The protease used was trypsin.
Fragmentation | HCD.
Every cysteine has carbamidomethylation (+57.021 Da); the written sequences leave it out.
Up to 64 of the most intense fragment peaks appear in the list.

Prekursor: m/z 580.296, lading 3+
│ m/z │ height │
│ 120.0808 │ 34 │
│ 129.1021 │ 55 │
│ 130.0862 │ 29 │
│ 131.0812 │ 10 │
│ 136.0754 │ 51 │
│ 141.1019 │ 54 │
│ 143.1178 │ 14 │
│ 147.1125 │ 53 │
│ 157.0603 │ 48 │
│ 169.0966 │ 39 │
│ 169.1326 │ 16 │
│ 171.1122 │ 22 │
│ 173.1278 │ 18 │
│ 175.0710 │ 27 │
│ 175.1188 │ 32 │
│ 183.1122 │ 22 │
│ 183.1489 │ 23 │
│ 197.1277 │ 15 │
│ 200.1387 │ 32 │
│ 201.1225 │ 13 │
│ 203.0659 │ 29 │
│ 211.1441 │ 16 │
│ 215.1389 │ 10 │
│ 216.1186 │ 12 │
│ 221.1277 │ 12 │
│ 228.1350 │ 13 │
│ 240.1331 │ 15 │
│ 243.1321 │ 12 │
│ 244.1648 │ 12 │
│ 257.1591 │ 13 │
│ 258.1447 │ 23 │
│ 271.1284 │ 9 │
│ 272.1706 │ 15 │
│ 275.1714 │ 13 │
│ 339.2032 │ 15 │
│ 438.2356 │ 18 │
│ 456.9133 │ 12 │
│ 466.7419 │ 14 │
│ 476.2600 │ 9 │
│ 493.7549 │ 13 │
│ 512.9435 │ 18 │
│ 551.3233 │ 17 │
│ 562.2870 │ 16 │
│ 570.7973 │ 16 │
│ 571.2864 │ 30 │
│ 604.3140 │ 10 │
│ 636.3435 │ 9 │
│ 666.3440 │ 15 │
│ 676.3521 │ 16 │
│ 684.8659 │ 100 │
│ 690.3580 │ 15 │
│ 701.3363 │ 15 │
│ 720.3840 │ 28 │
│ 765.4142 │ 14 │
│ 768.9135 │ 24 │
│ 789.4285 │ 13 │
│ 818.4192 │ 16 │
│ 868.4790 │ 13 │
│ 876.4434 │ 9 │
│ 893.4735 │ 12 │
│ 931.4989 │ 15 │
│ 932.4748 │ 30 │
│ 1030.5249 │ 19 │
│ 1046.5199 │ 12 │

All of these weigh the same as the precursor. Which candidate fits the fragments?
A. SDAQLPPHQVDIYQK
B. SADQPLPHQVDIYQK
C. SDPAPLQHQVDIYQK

C. For the b and y ions, the match counts are 10 for A, 8 for B and 13 for C.

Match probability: 99%
Fragment annotation: y1-H2O (129.1021) | y1-NH3 (130.0862) | immonium Y (136.0754) | internal PA-CO (141.1019) | y1 (147.1125) | internal PA (169.0966) | a2 (175.0710) | internal PL-CO (183.1489) | internal QV-CO (200.1387) | b2 (203.0659) | internal PL (211.1441) | internal QV (228.1350) | y2-H2O (257.1591) | y2-NH3 (258.1447) | y2 (275.1714) | internal PLQ (339.2032) | y3 (438.2356) | internal PLQH (476.2600) | y13+++ (512.9435) | y4 (551.3233) | y9-H2O++ (570.7973) | y9-NH3++ (571.2864) | y10++ (636.3435) | y5 (666.3440) | y11-NH3++ (676.3521) | y11++ (684.8659) | y12++ (720.3840) | y6 (765.4142) | y13++ (768.9135) | y7-NH3 (876.4434) | y7 (893.4735) | y8 (1030.5249)